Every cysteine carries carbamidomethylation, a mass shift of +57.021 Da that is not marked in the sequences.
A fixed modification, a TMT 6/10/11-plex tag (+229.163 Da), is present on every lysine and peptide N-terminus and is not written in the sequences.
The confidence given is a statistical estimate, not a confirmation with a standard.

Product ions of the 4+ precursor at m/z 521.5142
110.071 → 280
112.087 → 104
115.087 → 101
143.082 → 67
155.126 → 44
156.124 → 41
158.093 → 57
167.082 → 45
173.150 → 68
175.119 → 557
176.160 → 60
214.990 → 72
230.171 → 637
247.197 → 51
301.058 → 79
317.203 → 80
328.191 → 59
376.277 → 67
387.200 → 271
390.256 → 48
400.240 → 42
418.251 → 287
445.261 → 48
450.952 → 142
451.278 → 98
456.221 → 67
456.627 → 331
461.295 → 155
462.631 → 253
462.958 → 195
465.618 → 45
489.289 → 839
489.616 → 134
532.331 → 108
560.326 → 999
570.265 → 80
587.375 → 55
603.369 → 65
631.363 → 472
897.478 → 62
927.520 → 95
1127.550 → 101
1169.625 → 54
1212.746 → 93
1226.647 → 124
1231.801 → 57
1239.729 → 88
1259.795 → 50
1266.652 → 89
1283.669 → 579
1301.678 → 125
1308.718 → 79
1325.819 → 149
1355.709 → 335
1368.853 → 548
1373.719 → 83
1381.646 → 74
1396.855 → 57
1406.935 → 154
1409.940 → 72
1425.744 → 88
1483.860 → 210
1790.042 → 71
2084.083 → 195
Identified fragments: y_1 +R = 175.119; y_3 +PD = 387.200; y_10 = 1381.646; b_1 +S = 317.203; b_2 +T = 418.251; b_3 +A = 489.289; b_4 +A = 560.326; b_5 +A = 631.363; y_1-17 = 158.093; y_4-98 = 456.221; y_5-98 = 570.265; y_6-98 = 927.520; y_8-98 = 1169.625; y_9-98 = 1226.647; y_10-98 = 1283.669; y_12-98 = 1425.744; b_2-18 = 400.240; a_2 = 390.256; a_3 = 461.295; a_4 = 532.331; a_5 = 603.369; int AA-28 = 115.087; int AA = 143.082; R-17 immonium = 112.087; cleaved tag = 230.171
Interpretation: STAAAAGGNQKNS[+79.9663]PDR (99%)
Mods: phosphorylation on S13 | Molecular formula: C76[13C]8H142N25[15N]2O32P | Precursor error: +0.8 ppm | Intensity explained: 56% | Bonds covered: 8 of 15 | Protein: Transcription factor SOX-2 (SOX2, P48431) | Residues: 25-40 | Cleavage: one end was not made by the enzyme

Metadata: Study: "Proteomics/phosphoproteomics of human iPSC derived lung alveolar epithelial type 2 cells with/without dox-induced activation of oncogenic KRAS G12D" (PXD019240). Source species: Homo sapiens. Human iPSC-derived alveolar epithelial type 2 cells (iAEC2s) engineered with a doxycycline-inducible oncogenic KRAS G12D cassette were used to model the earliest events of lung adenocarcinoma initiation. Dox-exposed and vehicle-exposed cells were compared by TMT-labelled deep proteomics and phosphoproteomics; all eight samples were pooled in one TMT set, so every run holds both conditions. Sample details: strain: iPSC line with NKX2-1 GFP and SFTPC tdTomato reporters; material: iPSC-derived alveolar epithelial type 2 cells; genotype: doxycycline-inducible KRAS G12D in AAVS1; extract: phosphopeptide enrichment; tmt mix: doxycycline vs vehicle. Proteins were proteolysed with trypsin. MS/MS acquired on Q Exactive HF-X. Multiply charged fragments may be listed at their singly charged m/z, since the data were charge-deconvoluted.